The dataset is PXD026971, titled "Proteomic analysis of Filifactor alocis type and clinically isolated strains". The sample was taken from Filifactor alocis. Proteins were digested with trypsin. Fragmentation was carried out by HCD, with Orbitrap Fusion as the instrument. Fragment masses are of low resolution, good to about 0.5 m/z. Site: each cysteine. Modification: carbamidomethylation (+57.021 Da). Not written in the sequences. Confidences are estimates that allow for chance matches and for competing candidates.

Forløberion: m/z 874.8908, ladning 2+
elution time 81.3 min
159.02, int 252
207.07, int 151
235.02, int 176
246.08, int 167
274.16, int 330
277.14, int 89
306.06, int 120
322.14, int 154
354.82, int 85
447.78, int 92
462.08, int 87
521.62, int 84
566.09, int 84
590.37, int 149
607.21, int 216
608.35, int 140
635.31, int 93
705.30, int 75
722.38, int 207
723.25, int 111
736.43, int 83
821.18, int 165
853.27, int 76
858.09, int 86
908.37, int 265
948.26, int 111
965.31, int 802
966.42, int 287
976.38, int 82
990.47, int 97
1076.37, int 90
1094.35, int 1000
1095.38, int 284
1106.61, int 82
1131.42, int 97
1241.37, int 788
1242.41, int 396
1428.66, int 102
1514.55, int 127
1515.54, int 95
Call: AYSWFEGSVDFNGNR (0.99)
Elemental formula: C79H105N21O25
Precursor neutral mass: 1747.767 Da
Ion assignments:
1094.35 y10
965.31 y9
1241.37 y11
1242.41 y11 isotope
966.42 y9 isotope
1095.38 y10 isotope
908.37 y8
159.02 immonium W
607.21 y5
722.38 y6
235.02 b2
821.18 y7
322.14 b3
207.07 a2
1514.55 y13
948.26 y9-NH3
723.25 y6 isotope
1515.54 y13 isotope
1076.37 y10-H2O